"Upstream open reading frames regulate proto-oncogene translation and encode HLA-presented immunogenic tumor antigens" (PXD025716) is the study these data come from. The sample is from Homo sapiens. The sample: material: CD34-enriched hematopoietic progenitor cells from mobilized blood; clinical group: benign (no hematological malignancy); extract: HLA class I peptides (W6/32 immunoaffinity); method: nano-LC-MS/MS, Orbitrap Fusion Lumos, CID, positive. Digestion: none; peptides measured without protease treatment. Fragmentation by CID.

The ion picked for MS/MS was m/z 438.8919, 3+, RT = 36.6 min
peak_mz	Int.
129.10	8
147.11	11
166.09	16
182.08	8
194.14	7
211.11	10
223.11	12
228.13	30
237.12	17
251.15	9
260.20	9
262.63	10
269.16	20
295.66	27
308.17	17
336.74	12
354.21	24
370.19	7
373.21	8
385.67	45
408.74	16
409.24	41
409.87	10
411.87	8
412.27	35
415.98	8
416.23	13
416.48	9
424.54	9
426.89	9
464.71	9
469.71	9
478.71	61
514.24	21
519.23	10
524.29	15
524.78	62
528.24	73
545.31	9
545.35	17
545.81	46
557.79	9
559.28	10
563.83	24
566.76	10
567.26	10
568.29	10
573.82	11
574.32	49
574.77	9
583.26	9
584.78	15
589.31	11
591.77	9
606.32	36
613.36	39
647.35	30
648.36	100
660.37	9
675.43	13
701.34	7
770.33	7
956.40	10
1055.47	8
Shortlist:
1. HRTEMDWVLK (very strong)
Modified residues: none
Theoretical neutral mass: 1313.6550 Da
Precursor error: -0.9 ppm
Bond coverage: 7 of 9
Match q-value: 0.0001
From protein: Heterogeneous nuclear ribonucleoprotein F (HNRNPF, P52597)
Taxon: Homo sapiens
Stretches of unproven order: R2-E4
Labelled peaks: y1+ (147.11), y2+ (260.20), y4+ (545.35), y5+ (660.37), y9++ (589.31), b4++ (262.63), b6+ (770.33), b6++ (385.67), b7+ (956.40), b7++ (478.71), b8+ (1055.47), b8++ (528.24), b9++ (584.78), y1-H2O+ (129.10), b7-H2O++ (469.71), b8-H2O++ (519.23)